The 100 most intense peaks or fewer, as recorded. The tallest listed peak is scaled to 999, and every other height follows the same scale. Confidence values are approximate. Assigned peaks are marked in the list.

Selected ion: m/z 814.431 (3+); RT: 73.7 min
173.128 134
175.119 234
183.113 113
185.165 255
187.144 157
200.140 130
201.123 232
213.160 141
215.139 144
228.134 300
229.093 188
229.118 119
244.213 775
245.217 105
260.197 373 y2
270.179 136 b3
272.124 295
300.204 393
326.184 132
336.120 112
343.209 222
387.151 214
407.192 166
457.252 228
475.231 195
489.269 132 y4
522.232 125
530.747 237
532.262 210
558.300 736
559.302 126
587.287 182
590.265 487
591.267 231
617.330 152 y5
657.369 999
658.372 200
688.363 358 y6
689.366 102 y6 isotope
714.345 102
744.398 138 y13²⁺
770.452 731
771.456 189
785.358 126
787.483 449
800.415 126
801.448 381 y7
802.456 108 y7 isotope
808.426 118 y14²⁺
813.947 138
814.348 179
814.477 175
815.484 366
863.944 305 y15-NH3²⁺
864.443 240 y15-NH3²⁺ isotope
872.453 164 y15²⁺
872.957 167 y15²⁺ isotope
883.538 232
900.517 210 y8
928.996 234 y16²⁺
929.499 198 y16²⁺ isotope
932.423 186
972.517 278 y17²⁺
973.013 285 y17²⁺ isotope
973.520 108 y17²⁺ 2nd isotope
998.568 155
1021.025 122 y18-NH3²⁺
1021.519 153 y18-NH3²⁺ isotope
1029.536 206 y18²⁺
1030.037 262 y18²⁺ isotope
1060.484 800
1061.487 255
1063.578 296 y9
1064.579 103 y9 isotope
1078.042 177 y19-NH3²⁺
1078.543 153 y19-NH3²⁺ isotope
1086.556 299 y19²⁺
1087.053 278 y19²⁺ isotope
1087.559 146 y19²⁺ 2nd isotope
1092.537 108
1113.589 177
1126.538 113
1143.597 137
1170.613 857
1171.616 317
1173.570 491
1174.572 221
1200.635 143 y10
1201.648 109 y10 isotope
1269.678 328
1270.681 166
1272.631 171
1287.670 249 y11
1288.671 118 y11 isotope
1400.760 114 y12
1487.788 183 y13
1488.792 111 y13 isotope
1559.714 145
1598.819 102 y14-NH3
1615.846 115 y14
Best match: GVINNSLQQSLSHYVLAQNDLK
Posterior probability: 99%
Mods: none; Explained intensity: 32%; From protein: Oxysterol binding protein, putative (EHI_050360, C4LTR1); Taxon: Entamoeba histolytica
Probable second peptide in the scan: FTVEHGNFQIVGDDLLVTNPAR, charge 3, m/z 814.75; its peaks: 175.119 = y1 | 343.209 = y3 | 457.252 = y4 | 558.300 = y5 | 657.369 = y6 | 770.452 = y7 | 785.358 = b7 | 883.538 = y8 | 932.423 = b8 | 998.568 = y9 | 1060.484 = b9 | 1113.589 = y10 | 1170.613 = y11 | 1173.570 = b10 | 1269.678 = y12 | 1272.631 = b11 | 1559.714 = b14

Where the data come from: The sample was obtained from Entamoeba histolytica HM-1:IMSS. Sample conditions: strain: HM-1:IMSS; material: trophozoites; genotype: empty vector (pEhEx-HA mock); treatment: DSP crosslinking; medium: BIS medium; extract: anti-HA co-immunoprecipitation eluate. Proteins were digested with trypsin. Acquisition was done on Orbitrap Fusion Lumos.